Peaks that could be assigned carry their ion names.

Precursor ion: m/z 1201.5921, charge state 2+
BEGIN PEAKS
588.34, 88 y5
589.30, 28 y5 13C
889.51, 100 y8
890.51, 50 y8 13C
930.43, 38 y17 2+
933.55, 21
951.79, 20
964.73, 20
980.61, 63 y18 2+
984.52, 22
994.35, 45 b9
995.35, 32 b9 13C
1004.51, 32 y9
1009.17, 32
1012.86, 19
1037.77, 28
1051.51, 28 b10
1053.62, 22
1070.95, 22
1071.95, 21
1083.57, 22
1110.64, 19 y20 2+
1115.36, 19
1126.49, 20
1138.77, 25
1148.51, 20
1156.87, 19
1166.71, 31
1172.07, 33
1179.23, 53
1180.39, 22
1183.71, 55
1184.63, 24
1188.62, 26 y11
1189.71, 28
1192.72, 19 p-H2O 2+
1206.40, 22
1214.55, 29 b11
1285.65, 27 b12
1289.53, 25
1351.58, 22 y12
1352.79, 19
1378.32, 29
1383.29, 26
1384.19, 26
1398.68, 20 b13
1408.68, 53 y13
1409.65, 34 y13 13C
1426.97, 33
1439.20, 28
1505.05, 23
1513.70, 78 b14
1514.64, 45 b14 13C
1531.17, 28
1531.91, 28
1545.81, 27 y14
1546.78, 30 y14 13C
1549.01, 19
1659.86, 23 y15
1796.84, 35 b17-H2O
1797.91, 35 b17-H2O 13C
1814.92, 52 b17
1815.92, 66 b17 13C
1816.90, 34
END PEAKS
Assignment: (pyro)-QAFITAQNHGYALDSTLPTGWK
Assignment confidence: 99%
Mods: cyclisation to pyroglutamate on the N-terminus
Formula: C110H160N28O33
Monoisotopic mass: 2401.1703 Da
Error: -0.3 ppm
Protein: Carbamoyl-phosphate synthase [ammonia], mitochondrial (CPS1, A0A5F5PLR6)
Organism: Equus caballus
Precursor neutral mass: 2401.170 Da
Order taken from the database: Q1-A2, F3-I4, A6-Q7, S15-L17, P18-K22

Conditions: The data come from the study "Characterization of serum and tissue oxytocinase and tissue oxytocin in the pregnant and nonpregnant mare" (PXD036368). The sample is from Equus caballus. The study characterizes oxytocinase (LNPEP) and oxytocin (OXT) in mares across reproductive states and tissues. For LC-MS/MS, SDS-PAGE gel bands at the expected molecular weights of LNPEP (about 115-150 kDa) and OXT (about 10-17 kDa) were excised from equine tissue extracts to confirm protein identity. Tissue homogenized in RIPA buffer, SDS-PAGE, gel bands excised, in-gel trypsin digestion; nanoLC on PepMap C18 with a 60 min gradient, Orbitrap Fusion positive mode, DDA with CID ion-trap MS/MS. The proteins had been digested by trypsin. Instrument for these spectra: Orbitrap Fusion. Expect fragment mass errors of up to 0.5 m/z.